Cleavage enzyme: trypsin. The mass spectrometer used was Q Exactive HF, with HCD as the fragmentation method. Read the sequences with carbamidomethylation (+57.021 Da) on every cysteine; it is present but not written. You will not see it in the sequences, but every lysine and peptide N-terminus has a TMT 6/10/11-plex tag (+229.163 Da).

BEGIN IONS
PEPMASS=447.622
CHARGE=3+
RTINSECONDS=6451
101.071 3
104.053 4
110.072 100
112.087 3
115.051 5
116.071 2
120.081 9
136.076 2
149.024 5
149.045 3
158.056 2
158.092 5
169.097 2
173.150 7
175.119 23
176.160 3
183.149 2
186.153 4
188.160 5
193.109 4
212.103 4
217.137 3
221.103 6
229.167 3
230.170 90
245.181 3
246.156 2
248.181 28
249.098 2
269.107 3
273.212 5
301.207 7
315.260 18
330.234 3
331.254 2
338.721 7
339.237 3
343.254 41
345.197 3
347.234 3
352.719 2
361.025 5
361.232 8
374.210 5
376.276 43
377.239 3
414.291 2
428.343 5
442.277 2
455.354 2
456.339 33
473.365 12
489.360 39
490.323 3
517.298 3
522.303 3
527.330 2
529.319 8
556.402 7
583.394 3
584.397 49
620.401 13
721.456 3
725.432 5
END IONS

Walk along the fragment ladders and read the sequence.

The 3+ precursor ion, m/z 447.622, has neutral mass 1339.844 Da.

y series, C-terminal end first, starting from the mass of water plus a proton (19.018):
y1 376.276: +357.258 = K(+229.16)
y2 489.360: +113.084 = L/I
y3 620.401: +131.041 = M
From the final y ion to the whole peptide (MH+): 720.45 = an unread stretch

b series, reading in from the N-terminus, initial value a proton (1.007):
b1 343.254: +342.247 = L/I with the terminal +229.16
b2 456.339: +113.085 = L/I
b3 584.397: +128.058 = Q
b4 721.456: +137.059 = H
Step from the last b ion to MH+ less water: 601.38 = an unread stretch

With a calculated mass of 1339.842 Da, IIQHMLK is the matched peptide. The mass differences alone cannot distinguish L from I.

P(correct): 99%
Peak labels: y1 376.276 | y2 489.360 | y2++ 245.181 | y3 620.401 | b1 343.254 | b2 456.339 | b3 584.397 | b4 721.456 | b4++ 361.232 | b4-NH3++ 352.719 | a1 315.260 | a2 428.343 | a3 556.402 | internal-HM 269.107 | imm Q 101.071 | imm M 104.053 | imm H 110.072 | whole tag 230.170